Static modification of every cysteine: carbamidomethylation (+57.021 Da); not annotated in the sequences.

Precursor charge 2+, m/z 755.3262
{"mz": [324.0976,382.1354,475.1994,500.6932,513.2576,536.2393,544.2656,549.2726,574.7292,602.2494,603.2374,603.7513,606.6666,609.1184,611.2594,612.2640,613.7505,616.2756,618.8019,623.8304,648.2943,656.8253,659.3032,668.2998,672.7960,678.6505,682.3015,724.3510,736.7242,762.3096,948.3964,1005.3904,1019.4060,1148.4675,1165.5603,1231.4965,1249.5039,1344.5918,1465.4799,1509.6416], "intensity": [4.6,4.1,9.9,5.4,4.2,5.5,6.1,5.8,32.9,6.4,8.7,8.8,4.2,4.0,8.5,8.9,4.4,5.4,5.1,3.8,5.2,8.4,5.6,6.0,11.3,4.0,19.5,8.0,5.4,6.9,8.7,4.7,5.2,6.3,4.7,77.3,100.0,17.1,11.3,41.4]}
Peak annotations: [(544.2656, "y5-H2O"), (574.7292, "b11++"), (672.7960, "b13-H2O++"), (762.3096, "b7"), (948.3964, "b9"), (1019.4060, "b10"), (1148.4675, "b11"), (1231.4965, "b12-H2O"), (1249.5039, "b12"), (1344.5918, "b13-H2O"), (1509.6416, "parent")]
Top hit: SGHDLHDADAETIE
Posterior probability: 40%
Measured neutral mass: 1508.638 Da

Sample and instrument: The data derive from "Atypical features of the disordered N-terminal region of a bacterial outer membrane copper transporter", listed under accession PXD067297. Sample origin: Caulobacter vibrioides NA1000. Recorded for this sample: strain: NA1000; medium: PYE. Enzyme used for proteolysis: trypsin. The instrument used was timsTOF Pro.